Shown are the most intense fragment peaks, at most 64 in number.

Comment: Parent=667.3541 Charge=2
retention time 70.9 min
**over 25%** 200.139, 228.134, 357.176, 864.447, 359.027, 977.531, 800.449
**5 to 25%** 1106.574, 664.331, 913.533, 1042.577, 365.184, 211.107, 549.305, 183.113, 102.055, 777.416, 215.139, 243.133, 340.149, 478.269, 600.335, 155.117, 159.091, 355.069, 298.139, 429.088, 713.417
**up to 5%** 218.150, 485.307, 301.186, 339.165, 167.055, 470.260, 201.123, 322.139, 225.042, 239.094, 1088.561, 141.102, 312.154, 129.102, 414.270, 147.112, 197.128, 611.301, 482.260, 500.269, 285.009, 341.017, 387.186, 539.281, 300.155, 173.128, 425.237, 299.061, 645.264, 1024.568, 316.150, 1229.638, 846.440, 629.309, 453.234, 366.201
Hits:
* NLEISIDALM[Oxidation]AK, probability 0.99
Elemental formula: C57H100N14O20S | Precursor error: -1.7 ppm | Matched intensity: 83% | Bond coverage: 10 of 11 | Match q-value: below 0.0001 | Organism: Mus musculus | Measured neutral mass: 1332.694 Da | Residues whose order the peaks leave open: N1-L2
Labelled peaks: 147.11 y1; 218.15 y2; 365.18 y3; 478.27 y4; 549.31 y5; 664.33 y6; 777.42 y7; 864.45 y8; 977.53 y9; 1106.57 y10; 228.13 b2; 357.18 b3; 470.26 b4; 129.10 y1-H2O; 201.12 y2-NH3; 301.19 y3-CH4SO; 414.27 y4-CH4SO; 485.31 y5-CH4SO; 600.34 y6-CH4SO; 713.42 y7-CH4SO; 800.45 y8-CH4SO; 846.44 y8-H2O; 913.53 y9-CH4SO; 1042.58 y10-CH4SO; 1088.56 y10-H2O; 211.11 b2-NH3; 339.17 b3-H2O; 340.15 b3-NH3; 453.23 b4-NH3; 539.28 b5-H2O; 200.14 a2; 215.14 int. LE-CO; 243.13 int. LE; 298.14 int. SID-H2O; 300.16 int. IDA; 316.15 int. SID; 387.19 int. SIDA; 102.06 immonium E

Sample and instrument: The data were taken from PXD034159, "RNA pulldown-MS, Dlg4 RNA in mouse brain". Sampled organism(s): Mus musculus. The sample: material: brain lysate; extract: RNA pulldown eluate (biotin elution). Digestion: trypsin. Instrument = Q Exactive HF.